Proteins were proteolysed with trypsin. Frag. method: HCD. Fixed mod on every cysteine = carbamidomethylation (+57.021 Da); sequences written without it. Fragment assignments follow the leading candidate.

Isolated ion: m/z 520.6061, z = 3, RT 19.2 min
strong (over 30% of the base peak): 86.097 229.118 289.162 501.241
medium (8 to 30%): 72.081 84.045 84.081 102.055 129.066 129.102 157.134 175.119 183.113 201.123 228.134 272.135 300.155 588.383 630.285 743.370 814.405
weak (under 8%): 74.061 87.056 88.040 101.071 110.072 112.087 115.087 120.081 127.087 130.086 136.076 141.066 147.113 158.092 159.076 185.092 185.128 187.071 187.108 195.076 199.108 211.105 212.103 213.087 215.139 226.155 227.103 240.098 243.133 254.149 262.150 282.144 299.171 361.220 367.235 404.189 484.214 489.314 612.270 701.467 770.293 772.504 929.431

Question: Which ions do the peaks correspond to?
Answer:
m/z 175.119: y1
m/z 262.150: y2
m/z 361.220: y3
m/z 489.314: y4
m/z 588.383: y5
m/z 701.467: y6
m/z 772.504: y7
m/z 158.092: y1-NH3
m/z 240.098: b2-NH3
m/z 770.293: b7-H2O
m/z 101.071: a1
m/z 300.155: int. DAI
m/z 72.081: imm V
m/z 74.061: imm T
m/z 84.045: imm E-H2O
m/z 84.081: imm K-NH3
m/z 86.097: imm L/I
m/z 88.040: imm D
m/z 102.055: imm E
m/z 112.087: imm R-NH3

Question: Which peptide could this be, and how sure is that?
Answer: QQGEETDAIVKVSR (0.99)
Further peaks fit a co-eluting peptide: LNALEPDNR/2 at m/z 521.27, with b2 228.134, y2 289.162, b3 299.171, y3 404.189, y4 501.241, y5 630.285, y6 743.370, y7 814.405